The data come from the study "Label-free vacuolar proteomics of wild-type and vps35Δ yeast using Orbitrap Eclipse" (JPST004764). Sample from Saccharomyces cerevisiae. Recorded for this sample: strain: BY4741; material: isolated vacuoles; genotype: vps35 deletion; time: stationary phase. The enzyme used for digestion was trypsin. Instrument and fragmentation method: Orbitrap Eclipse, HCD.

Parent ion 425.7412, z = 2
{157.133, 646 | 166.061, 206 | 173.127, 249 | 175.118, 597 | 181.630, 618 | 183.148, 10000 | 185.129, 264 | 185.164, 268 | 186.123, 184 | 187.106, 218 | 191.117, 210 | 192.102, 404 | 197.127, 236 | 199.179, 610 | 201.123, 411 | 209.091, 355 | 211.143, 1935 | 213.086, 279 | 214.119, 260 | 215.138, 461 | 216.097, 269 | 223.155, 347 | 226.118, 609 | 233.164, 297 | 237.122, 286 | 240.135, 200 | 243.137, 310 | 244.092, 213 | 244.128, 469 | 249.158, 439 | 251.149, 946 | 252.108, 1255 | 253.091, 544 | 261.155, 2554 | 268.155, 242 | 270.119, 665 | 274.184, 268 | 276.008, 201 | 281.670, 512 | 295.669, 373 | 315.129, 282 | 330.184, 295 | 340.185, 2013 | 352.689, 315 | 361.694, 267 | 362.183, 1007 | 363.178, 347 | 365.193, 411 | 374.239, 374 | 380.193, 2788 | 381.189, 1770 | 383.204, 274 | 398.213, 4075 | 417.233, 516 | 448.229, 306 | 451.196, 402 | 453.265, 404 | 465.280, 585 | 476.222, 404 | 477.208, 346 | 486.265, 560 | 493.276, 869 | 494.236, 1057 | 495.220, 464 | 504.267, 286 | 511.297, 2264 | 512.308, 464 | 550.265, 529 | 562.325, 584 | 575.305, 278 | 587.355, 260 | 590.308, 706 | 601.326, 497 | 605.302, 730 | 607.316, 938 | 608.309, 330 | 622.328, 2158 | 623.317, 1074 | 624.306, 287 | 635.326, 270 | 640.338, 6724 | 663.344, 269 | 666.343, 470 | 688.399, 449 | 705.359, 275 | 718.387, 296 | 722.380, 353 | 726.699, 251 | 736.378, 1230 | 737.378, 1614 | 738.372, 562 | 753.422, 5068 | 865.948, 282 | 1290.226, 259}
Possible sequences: {"PIEIHNK": "very strong"}
PTMs: none
Formula: C38H63N11O11
Calculated mass: 849.4709 Da
Error: -3.5 ppm
Cleavages seen: 6 of 6
Taxon: Saccharomyces cerevisiae
Precursor neutral mass: 849.468 Da
Cleavage: one end was not made by the enzyme
Residues whose order the peaks leave open: none
Fragment assignments: 183.15 -> a2+, 640.34 -> y5+, 753.42 -> y6+, 398.21 -> y3+, 380.19 -> internal-EIH, 261.16 -> y2+, 511.30 -> y4+, 622.33 -> y5-H2O+, 340.19 -> b3+, 211.14 -> b2+, 381.19 -> y3-NH3+, 252.11 -> internal-HN, 623.32 -> y5-NH3+, 494.24 -> internal-EIHN, 362.18 -> internal-EIH-H2O, 251.15 -> internal-IH, 493.28 -> internal-IEIH, 244.13 -> y2-NH3+, 365.19 -> internal-IHN, 453.27 -> b4+, 295.67 -> b5++, 223.16 -> internal-IH-CO, 352.69 -> b6++